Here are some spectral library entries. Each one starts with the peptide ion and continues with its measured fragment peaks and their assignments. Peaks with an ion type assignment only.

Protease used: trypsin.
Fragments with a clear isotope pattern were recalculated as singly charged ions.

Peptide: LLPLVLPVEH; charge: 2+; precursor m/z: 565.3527
    110.072	18% = Imm-H
    156.077	36% = y1
    199.180	37% = a2
    227.175	9% = b2
    267.108	11% = y2-H2O
    285.121	17% = y2
    310.213	43% = internal-PLV
    326.169	12% = internal-PVE
    423.296	15% = internal-LPLV
    481.241	100% = y4
    594.325	47% = y5
    693.396	38% = y6
    806.476	21% = y7
    903.528	54% = y8
Posterior probability: 0.99

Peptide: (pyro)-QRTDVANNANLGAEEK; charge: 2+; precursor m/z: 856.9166
    101.071	26% = Imm-Q
    129.102	54% = y1-H2O
    130.086	32% = y1-NH3
    147.113	58% = y1
    258.144	57% = y2-H2O
    268.140	13% = b2
    276.155	62% = y2
    387.192	36% = y3-H2O
    405.198	23% = y3
    476.236	23% = y4
    477.227	17% = b9^2+
    484.214	78% = b4
    533.256	86% = y5
    583.283	35% = b5
    590.786	24% = b11^2+
    646.340	40% = y6
    654.322	29% = b6
    760.381	30% = y7
    768.362	27% = b7
    831.418	16% = y8
    848.406	76% = parent-NH3^2+
    882.406	40% = b8
    925.443	17% = a9
    953.443	56% = b9
    1059.504	18% = y10
    1067.484	94% = b10
    1130.543	18% = y11
    1152.573	48% = a11
    1180.571	62% = b11
    1219.574	18% = b12-H2O
    1229.605	20% = y12
    1237.588	50% = b12
    1308.624	57% = b13
    1409.676	14% = a14
    1420.641	14% = b14-NH3
    1437.671	100% = b14
    1566.713	30% = b15
Posterior probability: 0.99

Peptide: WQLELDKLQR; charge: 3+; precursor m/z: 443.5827
    101.071	5% = Imm-Q
    102.055	11% = Imm-E
    159.092	96% = Imm-W
    175.119	25% = y1
    214.156	8% = internal-QL-CO
    215.140	18% = internal-LE-CO
    225.124	10% = internal-LE-H2O
    242.149	4% = internal-QL
    243.134	13% = internal-LE
    244.129	5% = internal-DK
    286.147	5% = y2-NH3
    298.118	11% = b2-NH3
    303.178	21% = y2
    315.143	5% = b2
    330.197	4% = y5^2+
    416.261	42% = y3
    544.358	45% = y4
    562.826	18% = y9-H2O^2+
    642.355	4% = y5-NH3
    659.384	53% = y5
    772.469	57% = y6
    883.495	26% = y7-H2O
    901.508	43% = y7
    1014.594	24% = y8
    1125.628	100% = y9-NH3
Posterior probability: 0.99